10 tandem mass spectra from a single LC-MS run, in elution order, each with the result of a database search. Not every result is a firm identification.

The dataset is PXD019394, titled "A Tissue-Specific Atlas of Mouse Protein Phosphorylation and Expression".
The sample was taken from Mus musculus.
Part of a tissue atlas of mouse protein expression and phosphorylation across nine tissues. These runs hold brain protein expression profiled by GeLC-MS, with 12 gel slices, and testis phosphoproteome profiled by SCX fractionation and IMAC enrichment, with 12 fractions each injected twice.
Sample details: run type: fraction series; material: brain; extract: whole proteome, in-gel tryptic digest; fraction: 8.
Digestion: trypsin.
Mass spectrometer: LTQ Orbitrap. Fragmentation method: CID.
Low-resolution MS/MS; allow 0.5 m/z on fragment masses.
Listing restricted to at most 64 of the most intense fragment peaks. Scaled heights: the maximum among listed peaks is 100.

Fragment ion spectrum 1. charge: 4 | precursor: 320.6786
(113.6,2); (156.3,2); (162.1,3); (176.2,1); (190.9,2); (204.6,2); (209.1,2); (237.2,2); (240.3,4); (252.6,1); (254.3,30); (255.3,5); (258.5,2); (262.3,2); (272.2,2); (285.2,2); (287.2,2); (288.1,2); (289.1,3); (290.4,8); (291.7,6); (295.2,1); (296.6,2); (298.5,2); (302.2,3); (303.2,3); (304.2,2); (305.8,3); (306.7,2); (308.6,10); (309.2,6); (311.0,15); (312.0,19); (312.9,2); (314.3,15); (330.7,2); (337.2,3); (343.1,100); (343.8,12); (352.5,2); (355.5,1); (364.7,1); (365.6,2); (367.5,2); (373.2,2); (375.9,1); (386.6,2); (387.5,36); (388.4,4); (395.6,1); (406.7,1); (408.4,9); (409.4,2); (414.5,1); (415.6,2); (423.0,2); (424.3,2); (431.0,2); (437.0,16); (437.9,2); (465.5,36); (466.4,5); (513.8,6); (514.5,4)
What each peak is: y5++ at 330.7 | y6++ +L at 387.5 | y7++ +V at 437.0 | y8++ +G at 465.5 | y9++ +P at 513.8 | y9+++ at 343.1 | b4 at 408.4 | b6++ +VL at 311.0 | b5++ or b2 at 254.3 | b4 iso1 at 409.4
Best hit: RPPGVLHC(+71.04)TTK
ID confidence: 50%
Other candidates: none

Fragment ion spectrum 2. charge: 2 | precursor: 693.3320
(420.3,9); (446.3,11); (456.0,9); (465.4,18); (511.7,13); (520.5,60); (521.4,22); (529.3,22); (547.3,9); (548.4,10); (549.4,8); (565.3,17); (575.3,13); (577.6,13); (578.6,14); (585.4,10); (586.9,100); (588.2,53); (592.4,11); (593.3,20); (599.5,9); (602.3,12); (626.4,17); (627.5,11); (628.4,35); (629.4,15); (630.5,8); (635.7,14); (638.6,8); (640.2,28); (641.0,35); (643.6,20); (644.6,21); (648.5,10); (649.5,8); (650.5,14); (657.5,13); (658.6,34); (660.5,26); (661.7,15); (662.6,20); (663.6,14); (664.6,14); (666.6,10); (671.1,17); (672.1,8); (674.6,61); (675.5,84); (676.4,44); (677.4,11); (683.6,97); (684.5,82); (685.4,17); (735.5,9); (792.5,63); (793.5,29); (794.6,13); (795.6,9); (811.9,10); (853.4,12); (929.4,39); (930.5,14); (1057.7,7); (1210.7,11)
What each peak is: y4 at 446.3 | y6 +C(+57.02)E at 735.5 | y7 +G at 792.5 | y8 +H at 929.4 | y8++ at 465.4 | y9 +Q at 1057.7 | y9++ at 529.3 | y10++ +D at 586.9 | b5 at 593.3 | b6 +G at 650.5 | b11 at 1210.7 | a5 at 565.3 | y5 or b5-H2O at 575.3 | p-H2O++ at 683.6 | y7 iso1 at 793.5 | y8 iso1 at 930.5
Best hit: VIDQHGC(+57.02)ESIAR picked at isotope +1
ID confidence: 99%
Other candidates: none
Modifications: carbamidomethylation on C7 | Residues whose order the peaks leave open: V1-I2, C7-E8, S9-A11

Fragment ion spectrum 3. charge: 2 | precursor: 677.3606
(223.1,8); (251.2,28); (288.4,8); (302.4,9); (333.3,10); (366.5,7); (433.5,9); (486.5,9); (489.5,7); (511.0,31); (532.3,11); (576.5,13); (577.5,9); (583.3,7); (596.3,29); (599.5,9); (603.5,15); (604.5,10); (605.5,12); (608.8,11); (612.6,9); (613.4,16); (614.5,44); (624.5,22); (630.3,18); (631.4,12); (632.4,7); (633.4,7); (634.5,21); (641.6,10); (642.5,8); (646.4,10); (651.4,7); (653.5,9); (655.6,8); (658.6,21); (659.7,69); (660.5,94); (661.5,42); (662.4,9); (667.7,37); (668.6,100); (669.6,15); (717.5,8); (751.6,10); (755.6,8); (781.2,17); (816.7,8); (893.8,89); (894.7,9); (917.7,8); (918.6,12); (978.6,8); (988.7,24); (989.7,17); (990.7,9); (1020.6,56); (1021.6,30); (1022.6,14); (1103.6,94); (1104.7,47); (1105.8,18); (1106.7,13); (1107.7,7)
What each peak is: y4 at 489.5 | y5 +N at 603.5 | y6 +N at 717.5 | y7 +V at 816.7 | y8 +T at 917.7 | y9 +A at 988.7 | y10 +N(+0.98) at 1103.6 | b2 +HL at 251.2 | b3 +N(+0.98) at 366.5 | b7 at 751.6 | b9 +NL at 978.6 | a2 at 223.1 | p-H2O++ at 668.6 | y9 iso1 at 989.7 | y10 iso1 at 1104.7
Best hit: HLN(+0.98)ATVNNLQTK
ID confidence: 85%
Other candidates: HLNATVN(+0.98)NLQTK - 10%
These differ only in where the modification sits.
Modifications: deamidation on N3 | Mass error: +1.3 ppm | Residues whose order the peaks leave open: H1-L2, Q10-K12

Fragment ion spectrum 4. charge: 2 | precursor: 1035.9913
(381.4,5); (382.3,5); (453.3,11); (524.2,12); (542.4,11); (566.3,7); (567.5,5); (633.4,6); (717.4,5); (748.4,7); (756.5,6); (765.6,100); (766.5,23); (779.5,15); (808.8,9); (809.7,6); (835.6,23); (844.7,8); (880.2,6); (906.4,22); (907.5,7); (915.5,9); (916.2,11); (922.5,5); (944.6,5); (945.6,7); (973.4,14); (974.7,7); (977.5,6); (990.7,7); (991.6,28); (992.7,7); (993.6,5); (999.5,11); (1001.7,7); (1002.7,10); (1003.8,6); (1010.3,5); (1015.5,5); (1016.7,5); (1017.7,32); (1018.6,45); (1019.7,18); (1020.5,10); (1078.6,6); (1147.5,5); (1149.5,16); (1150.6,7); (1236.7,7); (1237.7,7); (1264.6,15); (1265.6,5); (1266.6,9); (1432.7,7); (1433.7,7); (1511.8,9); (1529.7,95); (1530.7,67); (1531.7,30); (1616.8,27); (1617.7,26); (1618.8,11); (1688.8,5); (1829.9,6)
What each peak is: y6 at 633.4 | y7 +D at 748.4 | y9 +AS at 906.4 | y10 +A at 977.5 | y11 +T at 1078.6 | y12 +A at 1149.5 | y13 +N(+0.98) at 1264.6 | y15 +PA at 1432.7 | y16 +P at 1529.7 | y16++ at 765.6 | y17 +S at 1616.8 | y17++ at 808.8 | y18++ +A at 844.7 | y20 +AA at 1829.9 | y20++ at 915.5 | b6 at 542.4 | b10 at 922.5 | b14 at 1236.7 | y16-H2O++ at 756.5 | b6-H2O at 524.2 | b13-H2O at 1147.5 | a9 at 779.5 | y8 or y18-H2O++ at 835.6 | y16-H2O or a17 at 1511.8 | y9 iso1 at 907.5 | y12 iso1 at 1150.6 | b14 iso1 at 1237.7 | y13 iso1 at 1265.6 | y15 iso1 at 1433.7 | y16 iso1 at 1530.7 | y17 iso1 at 1617.7
Best hit: IQAAASPPAN(+0.98)ATAASDTNAGDR
ID confidence: 99%
Other candidates: none
Modifications: deamidation on N10 | Mass error: +3.2 ppm | Residues whose order the peaks leave open: I1-Q2, P8-A9, T17-R22

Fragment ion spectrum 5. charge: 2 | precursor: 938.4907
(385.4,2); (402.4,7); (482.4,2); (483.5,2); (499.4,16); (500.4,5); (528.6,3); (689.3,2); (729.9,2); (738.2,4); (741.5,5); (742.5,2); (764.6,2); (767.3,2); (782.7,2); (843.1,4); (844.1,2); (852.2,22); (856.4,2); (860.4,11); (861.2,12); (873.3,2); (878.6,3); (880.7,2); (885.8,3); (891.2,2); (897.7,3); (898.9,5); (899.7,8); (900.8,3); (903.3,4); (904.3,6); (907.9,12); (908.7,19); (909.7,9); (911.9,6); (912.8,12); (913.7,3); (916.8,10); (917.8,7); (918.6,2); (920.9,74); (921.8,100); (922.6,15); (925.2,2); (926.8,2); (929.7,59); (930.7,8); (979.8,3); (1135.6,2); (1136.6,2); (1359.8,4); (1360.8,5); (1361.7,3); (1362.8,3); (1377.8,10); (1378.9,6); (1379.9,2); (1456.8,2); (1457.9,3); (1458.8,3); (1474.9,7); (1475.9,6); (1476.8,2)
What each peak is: y3 +LNR at 402.4 | y8 at 979.8 | y9 +R at 1135.6 | y11 +IE at 1377.8 | y14++ +NLD at 860.4 | b4 at 499.4 | b6 +IE at 741.5 | b7 +R at 897.7 | y3-NH3 at 385.4 | y11-NH3 at 1360.8 | b4-NH3 at 482.4 | b12-H2O at 1456.8 | b12-NH3 at 1457.9 | p-H2O++ at 929.7 | b6 iso1 at 742.5 | y9 iso1 at 1136.6 | y11-NH3 iso1 at 1361.7 | y11 iso1 at 1378.9 | b12-NH3 iso1 at 1458.8
Best hit: RNLDIERPTYTN(+0.98)LNR
ID confidence: 70%
Other candidates: none

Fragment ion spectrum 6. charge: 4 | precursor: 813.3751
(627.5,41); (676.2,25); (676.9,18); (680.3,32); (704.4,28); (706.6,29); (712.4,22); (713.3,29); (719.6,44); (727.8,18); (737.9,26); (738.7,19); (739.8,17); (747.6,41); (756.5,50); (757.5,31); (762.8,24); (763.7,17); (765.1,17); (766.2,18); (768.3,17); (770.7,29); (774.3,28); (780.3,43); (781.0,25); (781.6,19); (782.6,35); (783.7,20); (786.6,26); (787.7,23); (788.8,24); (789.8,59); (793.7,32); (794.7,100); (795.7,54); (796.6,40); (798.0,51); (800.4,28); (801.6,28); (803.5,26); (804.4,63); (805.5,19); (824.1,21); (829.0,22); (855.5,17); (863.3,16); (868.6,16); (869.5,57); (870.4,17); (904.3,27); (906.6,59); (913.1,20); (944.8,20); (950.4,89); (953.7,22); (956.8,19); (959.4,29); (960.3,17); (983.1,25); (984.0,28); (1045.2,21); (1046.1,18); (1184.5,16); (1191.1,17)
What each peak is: y5 at 627.5 | y6 +E at 756.5 | y7 +V at 855.5 | y8 +T at 956.8 | y20+++ at 794.7 | y24+++ at 950.4 | b7 at 782.6 | b8 +S at 869.5 | y6 iso1 at 757.5 | b7 iso1 at 783.7 | b8 iso1 at 870.4
Best hit: GNMVDQHSPEEGTRPHFITC(+57.02)TVEHDSIR picked at isotope +1
ID confidence: 75%
Other candidates: GN(+0.98)MVDQHSPEEGTRPHFITC(+57.02)TVEHDSIR - 10%
The 1 Da shift has two readings: isotope or deamidation.

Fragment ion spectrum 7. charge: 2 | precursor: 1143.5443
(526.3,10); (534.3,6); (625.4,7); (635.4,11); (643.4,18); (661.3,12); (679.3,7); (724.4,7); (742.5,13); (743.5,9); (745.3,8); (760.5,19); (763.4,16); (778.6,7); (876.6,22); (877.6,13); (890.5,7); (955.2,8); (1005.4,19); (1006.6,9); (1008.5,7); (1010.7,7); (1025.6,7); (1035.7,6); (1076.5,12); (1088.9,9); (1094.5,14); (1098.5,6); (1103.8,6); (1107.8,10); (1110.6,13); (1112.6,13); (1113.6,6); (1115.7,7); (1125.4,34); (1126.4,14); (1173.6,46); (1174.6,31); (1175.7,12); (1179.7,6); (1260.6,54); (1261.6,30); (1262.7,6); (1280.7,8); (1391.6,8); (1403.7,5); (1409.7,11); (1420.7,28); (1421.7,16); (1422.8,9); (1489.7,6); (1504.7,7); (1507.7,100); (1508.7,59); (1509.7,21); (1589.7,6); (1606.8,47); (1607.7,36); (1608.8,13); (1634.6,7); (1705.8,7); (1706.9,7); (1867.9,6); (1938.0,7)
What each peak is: y6 at 534.3 | y7 +T at 635.4 | y8 +Q at 763.4 | y9 +L at 876.6 | y11 +AE at 1076.5 | y12 +P at 1173.6 | y13 +S at 1260.6 | y14 +C(+57.02) at 1420.7 | y15 +S at 1507.7 | y16 +V at 1606.8 | y17 +V at 1705.8 | b6 at 679.3 | b7 +V at 778.6 | b9 +SC(+57.02) at 1025.6 | b10 +S at 1112.6 | b12 +PA at 1280.7 | b13 +E at 1409.7 | b18 at 1938.0 | y14-NH3 at 1403.7 | y15-H2O at 1489.7 | y16-NH3 at 1589.7 | b6-H2O at 661.3 | b7-H2O at 760.5 | b9-NH3 at 1008.5 | b10-H2O at 1094.5 | b13-H2O at 1391.6 | b14-H2O at 1504.7 | y10 or y20++ at 1005.4 | y9 iso1 at 877.6 | b10 iso1 at 1113.6 | y12 iso1 at 1174.6 | y13 iso1 at 1261.6 | y14 iso1 at 1421.7 | y15 iso1 at 1508.7 | y16 iso1 at 1607.7 | y17 iso1 at 1706.9
Best hit: EFTTTVVSC(+57.02)SPAELQTDASGGK picked at isotope +1
ID confidence: 90%
Other candidates: none
Modifications: carbamidomethylation on C9 | Residues whose order the peaks leave open: E1-T5, D17-A18, S19-K22

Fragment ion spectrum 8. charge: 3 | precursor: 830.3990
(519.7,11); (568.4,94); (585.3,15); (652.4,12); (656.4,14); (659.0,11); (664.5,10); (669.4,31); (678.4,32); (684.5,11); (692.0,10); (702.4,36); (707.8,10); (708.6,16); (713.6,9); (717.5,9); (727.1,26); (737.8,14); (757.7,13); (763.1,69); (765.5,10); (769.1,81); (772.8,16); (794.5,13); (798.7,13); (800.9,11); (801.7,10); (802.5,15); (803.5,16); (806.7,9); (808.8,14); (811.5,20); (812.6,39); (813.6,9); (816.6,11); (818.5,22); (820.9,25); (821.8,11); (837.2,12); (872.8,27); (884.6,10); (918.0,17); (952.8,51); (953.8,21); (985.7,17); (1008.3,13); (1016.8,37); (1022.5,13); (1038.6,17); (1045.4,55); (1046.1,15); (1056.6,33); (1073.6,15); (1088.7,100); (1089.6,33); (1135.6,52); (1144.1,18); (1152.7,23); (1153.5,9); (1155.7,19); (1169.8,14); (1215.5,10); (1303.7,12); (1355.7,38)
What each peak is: y12++ at 737.8 | y13++ +A at 772.8 | y14++ +A at 808.8 | y15++ +G at 837.2 | y16++ +A at 872.8 | y17++ +C(+57.02) at 952.8 | y18++ +Q at 1016.8 | y18+++ at 678.4 | y19++ +G at 1045.4 | y20++ +S at 1088.7 | y21++ +Q at 1152.7 | y22+++ +L at 806.7 | b6 at 585.3 | y21+++ or y6 at 769.1
Best hit: ALQSGQC(+57.02)AGAALDVFTEEPPRDR picked at isotope +1
ID confidence: 70%
Other candidates: none

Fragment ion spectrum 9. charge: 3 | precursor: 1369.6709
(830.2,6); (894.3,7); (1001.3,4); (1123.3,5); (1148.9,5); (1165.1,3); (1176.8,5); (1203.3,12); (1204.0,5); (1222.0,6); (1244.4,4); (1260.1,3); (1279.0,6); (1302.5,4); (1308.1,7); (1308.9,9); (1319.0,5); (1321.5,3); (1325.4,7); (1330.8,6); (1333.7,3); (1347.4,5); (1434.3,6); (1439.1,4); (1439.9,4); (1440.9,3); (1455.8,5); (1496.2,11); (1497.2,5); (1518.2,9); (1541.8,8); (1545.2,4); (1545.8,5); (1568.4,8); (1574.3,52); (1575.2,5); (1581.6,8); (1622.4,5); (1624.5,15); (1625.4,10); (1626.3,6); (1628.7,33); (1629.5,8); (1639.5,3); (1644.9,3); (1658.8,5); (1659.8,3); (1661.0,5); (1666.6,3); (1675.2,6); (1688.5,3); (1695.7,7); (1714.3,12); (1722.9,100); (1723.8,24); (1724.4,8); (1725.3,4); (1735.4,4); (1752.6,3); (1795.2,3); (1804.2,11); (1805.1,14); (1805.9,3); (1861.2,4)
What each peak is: y27++ at 1496.2 | y32++ at 1722.9 | y33++ +Y at 1804.2 | y33+++ at 1203.3 | b27++ at 1434.3 | y32-NH3++ or y32-H2O++ at 1714.3
Best hit: ALSGGLYPVSAVLC(+57.02)DDEIMLTIKPGEHGSTYGGN(+0.98)PLGC(+57.02)R picked at isotope +1
ID confidence: 85%
Other candidates: none
Modifications: carbamidomethylation on C14, deamidation on N34 and carbamidomethylation on C38 | Residues whose order the peaks leave open: A1-L6, P8-V12, L13-H27, G28-R39

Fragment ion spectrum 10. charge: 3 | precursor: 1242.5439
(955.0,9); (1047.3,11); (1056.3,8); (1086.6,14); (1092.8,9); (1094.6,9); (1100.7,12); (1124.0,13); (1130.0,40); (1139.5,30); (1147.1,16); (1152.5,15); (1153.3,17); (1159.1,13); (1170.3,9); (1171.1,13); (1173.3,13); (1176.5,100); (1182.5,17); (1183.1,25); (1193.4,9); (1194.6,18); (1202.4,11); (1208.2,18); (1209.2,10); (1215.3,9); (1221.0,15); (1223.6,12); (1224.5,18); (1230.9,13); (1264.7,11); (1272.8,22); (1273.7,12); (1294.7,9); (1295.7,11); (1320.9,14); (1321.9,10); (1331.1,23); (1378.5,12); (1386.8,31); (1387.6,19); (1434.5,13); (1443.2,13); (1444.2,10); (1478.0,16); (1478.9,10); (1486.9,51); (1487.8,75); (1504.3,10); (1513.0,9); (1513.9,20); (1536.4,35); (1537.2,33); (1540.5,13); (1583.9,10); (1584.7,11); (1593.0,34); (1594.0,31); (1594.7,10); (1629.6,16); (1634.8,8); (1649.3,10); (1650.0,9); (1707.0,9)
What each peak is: y9 at 1086.6 | y10 +H at 1223.6 | y11 +A at 1294.7 | y20++ at 1139.5 | y22++ +EH at 1272.8 | y24++ +LD at 1386.8 | y25++ +L at 1443.2 | y26++ +S at 1486.9 | y27++ +V at 1536.4 | y28++ +I at 1593.0 | y29++ +I at 1649.3 | y30++ +D at 1707.0 | b20++ at 1094.6 | b21++ +E at 1159.1 | b24++ +DAH at 1320.9 | b27++ +SC(+57.02)H at 1513.0 | b29++ +SF at 1629.6 | b30+++ +Q at 1130.0 | b14-H2O at 1487.8 | b11 or b32+++ at 1182.5
Best hit: EALDIIVSLLDEHGQGGNYYEDAHSC(+57.02)HSFQSAY
ID confidence: 99%
Other candidates: none
Modifications: carbamidomethylation on C26 | Mass error: -7.4 ppm | Residues whose order the peaks leave open: E1-L3, L10-D11, E12-H13, G14-Y20, S25-H27, S28-F29, S31-Y33